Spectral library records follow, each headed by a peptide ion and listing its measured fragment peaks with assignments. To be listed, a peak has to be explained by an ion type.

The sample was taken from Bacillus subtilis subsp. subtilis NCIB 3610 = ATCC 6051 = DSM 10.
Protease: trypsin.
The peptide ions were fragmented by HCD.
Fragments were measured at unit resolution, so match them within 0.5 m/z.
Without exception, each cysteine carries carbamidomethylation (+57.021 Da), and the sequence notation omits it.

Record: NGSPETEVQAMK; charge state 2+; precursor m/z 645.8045
231.1	13	a3+
241.1	24	b3-H2O+
242.1	33	b3-NH3+
259.1	42	b3+
278.1	14	y2+
328.2	14	a4+
331.1	7	y3-H2O+
349.1	25	y3+
457.1	17	a5+
460.1	13	y4-NH3+
461.2	5	y4-NH3+ 13C
477.1	22	y4+
517.1	100	y9++
560.3	8	y10++
576.2	15	y5+
705.2	13	y6+
806.2	30	y7+
918.2	5	y8-NH3+
1032.4	31	y9+
Probability: 99%